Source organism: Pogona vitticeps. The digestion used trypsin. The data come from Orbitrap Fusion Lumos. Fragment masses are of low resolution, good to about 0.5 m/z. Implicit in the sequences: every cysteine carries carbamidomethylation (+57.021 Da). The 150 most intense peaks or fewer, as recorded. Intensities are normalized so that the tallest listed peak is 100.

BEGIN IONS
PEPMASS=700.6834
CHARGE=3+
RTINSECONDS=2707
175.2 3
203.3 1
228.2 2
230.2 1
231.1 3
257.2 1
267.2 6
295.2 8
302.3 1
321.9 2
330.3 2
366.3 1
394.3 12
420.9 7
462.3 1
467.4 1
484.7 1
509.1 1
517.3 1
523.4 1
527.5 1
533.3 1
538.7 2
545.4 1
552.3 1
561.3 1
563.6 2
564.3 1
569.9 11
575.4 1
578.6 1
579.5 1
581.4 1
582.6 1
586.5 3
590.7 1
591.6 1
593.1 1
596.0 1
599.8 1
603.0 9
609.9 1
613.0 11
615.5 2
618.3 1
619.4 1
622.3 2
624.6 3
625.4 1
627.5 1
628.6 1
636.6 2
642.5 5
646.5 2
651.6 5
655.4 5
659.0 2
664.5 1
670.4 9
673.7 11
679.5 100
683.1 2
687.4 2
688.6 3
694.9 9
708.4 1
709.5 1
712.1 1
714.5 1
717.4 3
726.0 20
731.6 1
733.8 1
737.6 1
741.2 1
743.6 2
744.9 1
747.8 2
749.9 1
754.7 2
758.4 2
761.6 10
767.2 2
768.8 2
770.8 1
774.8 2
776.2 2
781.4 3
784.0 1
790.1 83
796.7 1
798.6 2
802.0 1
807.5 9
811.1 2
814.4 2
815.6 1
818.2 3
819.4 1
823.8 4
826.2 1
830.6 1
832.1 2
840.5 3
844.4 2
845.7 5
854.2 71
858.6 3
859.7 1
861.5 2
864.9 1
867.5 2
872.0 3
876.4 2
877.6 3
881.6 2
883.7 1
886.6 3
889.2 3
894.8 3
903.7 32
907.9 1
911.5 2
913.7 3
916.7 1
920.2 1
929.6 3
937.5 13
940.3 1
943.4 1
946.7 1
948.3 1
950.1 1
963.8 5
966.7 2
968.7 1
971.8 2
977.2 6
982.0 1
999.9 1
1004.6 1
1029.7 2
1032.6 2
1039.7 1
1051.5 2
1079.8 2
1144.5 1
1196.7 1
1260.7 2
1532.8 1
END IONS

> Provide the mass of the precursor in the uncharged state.
The expression (m/z − 1.00728) × 3 evaluates to 2099.028 Da.

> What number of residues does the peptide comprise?
The peptide has 18 residues.

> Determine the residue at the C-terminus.
Residue: arginine (R).

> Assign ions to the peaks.
* 175.2 = y1+
* 267.2 = a2+
* 295.2 = b2+
* 394.3 = b3+
* 420.9 = y6++
* 569.9 = y15+++
* 603.0 = y16+++
* 613.0 = y10++
* 694.9 = prec-H2O+++
* 726.0 = y12++
* 761.6 = y13++
* 790.1 = y14++
* 840.5 = y6+
* 854.2 = y15++
* 903.7 = y16++
* 937.5 = y7-H2O+
* 977.2 = y17++
* 1051.5 = y8-NH3+
* 1260.7 = b12+

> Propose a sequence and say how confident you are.
- M[Oxidation]FVKGAPEGVIDRCSYVR, very high

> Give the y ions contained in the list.
y1, y6, y10, y12, y13, y14, y15, y16 and y17.

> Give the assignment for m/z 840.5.
The identity of the m/z 840.5 peak is y6+: the last 6 residues (RCSYVR), charge 1+.